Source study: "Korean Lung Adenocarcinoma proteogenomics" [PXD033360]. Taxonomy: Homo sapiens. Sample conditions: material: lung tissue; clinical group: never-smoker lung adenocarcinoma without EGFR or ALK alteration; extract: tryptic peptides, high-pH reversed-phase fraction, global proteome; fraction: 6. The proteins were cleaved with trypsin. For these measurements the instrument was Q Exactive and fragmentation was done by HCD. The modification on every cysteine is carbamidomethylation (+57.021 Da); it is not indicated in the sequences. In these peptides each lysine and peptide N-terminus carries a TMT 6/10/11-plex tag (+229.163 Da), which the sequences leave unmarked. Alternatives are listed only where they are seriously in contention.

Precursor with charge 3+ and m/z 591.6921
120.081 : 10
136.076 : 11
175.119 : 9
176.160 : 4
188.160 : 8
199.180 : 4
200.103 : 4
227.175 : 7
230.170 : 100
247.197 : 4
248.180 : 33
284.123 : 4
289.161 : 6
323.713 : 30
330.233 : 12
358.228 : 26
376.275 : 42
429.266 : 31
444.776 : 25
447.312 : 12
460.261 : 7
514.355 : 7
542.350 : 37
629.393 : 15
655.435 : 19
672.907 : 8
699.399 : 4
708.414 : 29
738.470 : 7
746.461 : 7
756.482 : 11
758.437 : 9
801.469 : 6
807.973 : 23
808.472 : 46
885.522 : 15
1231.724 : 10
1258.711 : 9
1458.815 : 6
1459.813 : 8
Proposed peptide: QALLTELENRK
How sure: very high
Close rivals: none
Elemental formula: C72[13C]8H139N19[15N]2O23
Calculated monoisotopic mass: 1772.0562 Da
Matched intensity: 63%
Bond coverage: 8 of 10
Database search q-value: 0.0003
Protein: Protein salvador homolog 1 (SAV1, Q9H4B6)
Position in protein: 359-369
Neutral mass: 1772.054 Da
Order taken from the database: L7-E8, N9-R10
Assigned peaks: [(199.180, "int. LL-CO"), (227.175, "int. LL"), (230.170, "intact tag"), (323.713, "y_3++"), (330.233, "a_1"), (358.228, "b_1"), (376.275, "y_1"), (429.266, "b_2"), (444.776, "y_5++"), (514.355, "a_3"), (542.350, "b_3"), (629.393, "y_3-NH3"), (655.435, "b_4"), (672.907, "y_9++"), (699.399, "b_10++"), (738.470, "b_5-H2O"), (756.482, "b_5"), (758.437, "y_4-NH3"), (885.522, "b_6"), (1231.724, "y_8")]